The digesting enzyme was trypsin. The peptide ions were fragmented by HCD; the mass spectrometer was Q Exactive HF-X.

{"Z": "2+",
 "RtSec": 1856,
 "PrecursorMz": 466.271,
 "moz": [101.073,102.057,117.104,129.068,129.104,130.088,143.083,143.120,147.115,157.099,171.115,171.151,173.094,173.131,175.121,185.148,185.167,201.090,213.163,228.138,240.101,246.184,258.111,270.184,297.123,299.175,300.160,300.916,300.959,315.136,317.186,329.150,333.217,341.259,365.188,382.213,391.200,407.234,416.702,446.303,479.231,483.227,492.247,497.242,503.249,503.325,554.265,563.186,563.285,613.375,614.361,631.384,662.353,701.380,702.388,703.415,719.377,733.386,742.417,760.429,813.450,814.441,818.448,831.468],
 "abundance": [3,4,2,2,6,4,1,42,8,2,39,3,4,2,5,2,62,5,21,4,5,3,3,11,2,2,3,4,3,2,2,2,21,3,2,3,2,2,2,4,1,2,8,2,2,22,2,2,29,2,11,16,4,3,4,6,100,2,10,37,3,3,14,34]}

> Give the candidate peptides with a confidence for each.
IVGVATSER (99%)

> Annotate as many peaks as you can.
175.121 y1, 391.200 y3, 492.247 y4, 563.285 y5, 662.353 y6, 719.377 y7, 818.448 y8, 213.163 b2, 270.184 b3, 185.167 a2, 129.104 int. VG-CO, 157.099 int. VG, 173.094 int. AT, 228.138 int. GVA, 102.057 imm(E)
Probably co-isolated: VAEQGISVK (2+), giving 147.115 y1, 171.115 b2, 246.184 y2, 300.160 b3, 333.217 y3, 446.303 y4, 503.325 y5, 631.384 y6, 760.429 y7, 831.468 y8